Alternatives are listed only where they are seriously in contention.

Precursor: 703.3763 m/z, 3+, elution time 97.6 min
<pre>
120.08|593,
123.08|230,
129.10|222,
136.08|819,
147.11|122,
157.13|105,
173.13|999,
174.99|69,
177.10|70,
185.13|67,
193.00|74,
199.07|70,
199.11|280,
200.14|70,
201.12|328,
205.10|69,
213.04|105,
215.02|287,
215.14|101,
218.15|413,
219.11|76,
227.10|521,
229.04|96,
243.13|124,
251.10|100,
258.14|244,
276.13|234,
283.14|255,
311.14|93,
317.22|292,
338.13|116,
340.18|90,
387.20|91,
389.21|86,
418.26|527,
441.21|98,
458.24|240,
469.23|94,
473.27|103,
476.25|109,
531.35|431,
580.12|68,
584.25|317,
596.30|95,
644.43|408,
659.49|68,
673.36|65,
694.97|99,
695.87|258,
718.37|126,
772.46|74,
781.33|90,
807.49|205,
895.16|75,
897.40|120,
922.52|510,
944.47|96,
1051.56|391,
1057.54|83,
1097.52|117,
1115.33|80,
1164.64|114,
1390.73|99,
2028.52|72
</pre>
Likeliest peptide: SLGFALEPELEDYLLTVAK
Confidence: firm, 99%
PTMs: none
Precursor error: -0.9 ppm
Matched intensity: 79%
Bonds covered: 14 of 18
Stretches of unproven order: S1-L2, F4-A5, L6-E7, P8-E9
Identified fragments: imm F (120.08), y1-H2O (129.10), imm Y (136.08), y1 (147.11), AL-CO internal (157.13), a2 (173.13), GF-CO internal (177.10), AL internal (185.13), EP-CO internal (199.11), y2-H2O (200.14), b2 (201.12), GF internal (205.10), LT internal (215.14), y2 (218.15), FA internal (219.11), EP internal (227.10), LE internal (243.13), b3 (258.14), GFA internal (276.13), y3 (317.22), LEP internal (340.18), b4-H2O (387.20), LGFA internal (389.21), y4 (418.26), b5-H2O (458.24), LEPE internal (469.23), b5 (476.25), y5 (531.35), PELED internal (584.25), y6 (644.43), y12(2+) (695.87), b7 (718.37), y7 (807.49), y8 (922.52), b9 (944.47), y9 (1051.56), b10 (1057.54), y10 (1164.64), y12 (1390.73)

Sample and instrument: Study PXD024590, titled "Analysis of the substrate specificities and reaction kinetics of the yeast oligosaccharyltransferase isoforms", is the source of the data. In terms of species, the sample is from Saccharomyces cerevisiae. The sample: strain: BY4742 derivative; material: purified oligosaccharyltransferase complex; genotype: OST3 complex only (ost6 deletion, OST3 overexpression, OST4-1D4 tag); extract: tryptic peptides, EndoH deglycosylated. Digestion protease: trypsin. Instrument used: Q Exactive. Fragmentation used: HCD.